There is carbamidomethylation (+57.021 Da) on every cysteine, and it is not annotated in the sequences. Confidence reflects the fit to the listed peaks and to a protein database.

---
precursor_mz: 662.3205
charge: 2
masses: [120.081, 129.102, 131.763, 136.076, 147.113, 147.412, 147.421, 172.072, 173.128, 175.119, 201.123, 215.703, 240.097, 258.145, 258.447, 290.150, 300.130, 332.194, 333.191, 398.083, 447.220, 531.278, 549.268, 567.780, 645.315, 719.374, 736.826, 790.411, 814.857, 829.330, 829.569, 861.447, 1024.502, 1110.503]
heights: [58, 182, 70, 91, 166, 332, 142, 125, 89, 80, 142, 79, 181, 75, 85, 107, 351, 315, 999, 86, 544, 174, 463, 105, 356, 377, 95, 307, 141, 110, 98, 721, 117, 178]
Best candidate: GNQYAAAVTN[+0.9840]WK (confidence 98%)
PTMs: deamidation on N10; Chemical formula: C59H86N16O19; Monoisotopic mass: 1322.6255 Da; Share of listed intensity explained: 56%; Bonds covered: 8 of 11; Neutral mass: 1322.626 Da; Residues the ladder does not order: G1-N2, A7-V8, T9-N10
Marked peaks: 333.191 (y2), 861.447 (y8), 549.268 (y4), 719.374 (y6), 300.130 (b3), 790.411 (y7), 129.102 (y1-H2O), 147.113 (y1), 201.123 (internal VT), 172.072 (b2), 1024.502 (y9), 567.780 (y10-H2O++), 136.076 (Imm-Y), 173.128 (internal VT-CO)

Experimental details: Species listed for the study: Spodoptera frugiperda and Trichoplusia ni. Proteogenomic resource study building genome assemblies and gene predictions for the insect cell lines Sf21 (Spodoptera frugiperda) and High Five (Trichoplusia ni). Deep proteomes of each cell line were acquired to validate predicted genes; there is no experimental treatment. The peptides come from proteins digested with trypsin. The peak lists were processed by MaxQuant, which moves fragments of known charge to their 1+ m/z.